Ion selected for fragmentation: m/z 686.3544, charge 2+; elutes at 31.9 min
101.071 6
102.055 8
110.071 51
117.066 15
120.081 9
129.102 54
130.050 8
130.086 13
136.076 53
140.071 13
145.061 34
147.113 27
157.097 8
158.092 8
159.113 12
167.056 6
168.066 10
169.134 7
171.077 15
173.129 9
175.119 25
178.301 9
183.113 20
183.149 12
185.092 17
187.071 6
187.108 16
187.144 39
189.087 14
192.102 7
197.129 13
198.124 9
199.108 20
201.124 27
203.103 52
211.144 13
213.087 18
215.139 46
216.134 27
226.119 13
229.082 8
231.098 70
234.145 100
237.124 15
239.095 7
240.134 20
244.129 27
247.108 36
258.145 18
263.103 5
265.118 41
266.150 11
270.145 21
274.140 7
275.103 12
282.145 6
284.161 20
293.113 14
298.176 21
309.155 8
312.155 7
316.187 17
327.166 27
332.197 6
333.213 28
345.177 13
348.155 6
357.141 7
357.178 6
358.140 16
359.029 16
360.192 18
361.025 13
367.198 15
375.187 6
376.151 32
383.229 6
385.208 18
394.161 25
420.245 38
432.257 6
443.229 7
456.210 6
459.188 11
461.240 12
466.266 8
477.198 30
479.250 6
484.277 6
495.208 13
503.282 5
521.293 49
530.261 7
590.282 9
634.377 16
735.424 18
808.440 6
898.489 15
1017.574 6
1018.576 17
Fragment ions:
* 147.113 = y1 +K
* 234.145 = y2 +S
* 333.213 = y3 +V
* 420.245 = y4 +S
* 521.293 = y5 +T
* 634.377 = y6 +I
* 735.424 = y7 +T
* 898.489 = y8 +Y
* 145.061 = b2 +SG
* 244.129 = b3 +V
* 345.177 = b4 +T
* 129.102 = y1-H2O
* 130.086 = y1-NH3
* 316.187 = y3-NH3
* 503.282 = y5-H2O
* 226.119 = b3-H2O
* 327.166 = b4-H2O
* 456.210 = b5-H2O
* 117.066 = a2
* 216.134 = a3
* 240.134 = internal-GVT-H2O
* 258.145 = internal-GVT
* 274.140 = internal-SVS
* 375.187 = internal-TSVS
* 376.151 = internal-TEY-H2O
* 394.161 = internal-TEY
* 479.250 = internal-YTIT
* 495.208 = internal-TEYT
* 102.055 = imm E
* 136.076 = imm Y
Best hit: SGVTEYTITSVSK (almost certain)
PTMs: none
Calculated monoisotopic mass: 1370.6929 Da
Intensity explained: 40%
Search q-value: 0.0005
Observed mass: 1370.694 Da
Order taken from the database: S1-G2

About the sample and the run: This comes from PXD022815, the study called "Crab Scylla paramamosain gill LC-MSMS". Sample origin: Scylla paramamosain. Proteins were subjected to digestion with trypsin. Peptides were fragmented with HCD and the spectra were recorded on Orbitrap Fusion Lumos.